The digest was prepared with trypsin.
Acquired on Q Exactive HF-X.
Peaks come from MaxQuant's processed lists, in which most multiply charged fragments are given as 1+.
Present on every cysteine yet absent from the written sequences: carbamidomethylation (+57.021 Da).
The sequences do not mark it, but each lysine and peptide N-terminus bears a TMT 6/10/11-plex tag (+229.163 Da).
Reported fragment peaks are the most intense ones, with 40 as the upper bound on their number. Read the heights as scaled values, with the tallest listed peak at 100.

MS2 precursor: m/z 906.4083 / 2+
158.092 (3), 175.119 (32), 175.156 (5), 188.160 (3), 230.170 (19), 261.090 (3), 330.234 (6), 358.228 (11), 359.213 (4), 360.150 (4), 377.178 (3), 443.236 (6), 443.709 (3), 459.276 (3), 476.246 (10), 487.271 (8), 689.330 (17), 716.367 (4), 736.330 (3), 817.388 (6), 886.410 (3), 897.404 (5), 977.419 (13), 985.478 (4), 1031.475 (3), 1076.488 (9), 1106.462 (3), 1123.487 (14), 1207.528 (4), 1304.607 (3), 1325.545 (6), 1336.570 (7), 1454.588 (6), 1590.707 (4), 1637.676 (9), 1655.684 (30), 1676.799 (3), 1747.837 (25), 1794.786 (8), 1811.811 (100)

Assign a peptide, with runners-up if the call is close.
1) QESDQCVMEVSDR (prob. 0.99)

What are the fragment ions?
175.119: y1; 377.178: y3; 476.246: y4; 736.330: y6; 1123.487: y9; 1325.545: y11; 1454.588: y12; 358.228: b1; 487.271: b2; 689.330: b4; 817.388: b5; 977.419: b6; 1076.488: b7; 1207.528: b8; 1336.570: b9; 158.092: y1-NH3; 360.150: y3-NH3; 1106.462: y9-NH3; 330.234: a1; 459.276: a2; 897.404: parent-H2O^2+; 1811.811: parent; 261.090: ME internal; 230.170: cleaved tag